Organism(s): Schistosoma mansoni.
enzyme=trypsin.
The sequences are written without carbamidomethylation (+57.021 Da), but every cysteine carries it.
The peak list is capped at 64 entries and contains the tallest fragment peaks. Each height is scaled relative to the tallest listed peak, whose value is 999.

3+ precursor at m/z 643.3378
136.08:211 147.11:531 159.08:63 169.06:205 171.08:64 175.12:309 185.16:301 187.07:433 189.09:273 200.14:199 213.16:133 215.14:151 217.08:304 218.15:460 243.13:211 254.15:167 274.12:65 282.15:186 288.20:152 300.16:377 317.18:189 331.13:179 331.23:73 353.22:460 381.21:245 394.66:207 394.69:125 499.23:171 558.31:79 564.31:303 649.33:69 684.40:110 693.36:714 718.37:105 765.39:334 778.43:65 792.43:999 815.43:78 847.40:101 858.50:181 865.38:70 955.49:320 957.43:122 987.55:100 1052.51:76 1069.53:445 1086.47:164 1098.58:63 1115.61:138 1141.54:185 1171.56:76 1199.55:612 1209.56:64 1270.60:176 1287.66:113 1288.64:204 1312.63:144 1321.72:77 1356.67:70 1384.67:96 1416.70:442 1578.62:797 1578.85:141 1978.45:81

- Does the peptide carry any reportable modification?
  Modifications to report: none.

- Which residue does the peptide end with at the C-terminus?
  Lysine, symbol K.

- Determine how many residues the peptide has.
  Length: 17 residues.

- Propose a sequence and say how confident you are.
  EGLVIEGDQEIREEIAK
Conf.: 99%

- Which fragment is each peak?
  147.11 y1; 159.08 a2; 169.06 b2-H2O; 187.07 b2; 200.14 y2-H2O; 218.15 y2; 282.15 b3-H2O; 300.16 b3; 331.23 y3; 381.21 b4-H2O; 558.31 y9++; 765.39 y13++; 858.50 y7; 987.55 y8; 1098.58 y9-NH3; 1115.61 y9; 1287.66 y11; 1416.70 y12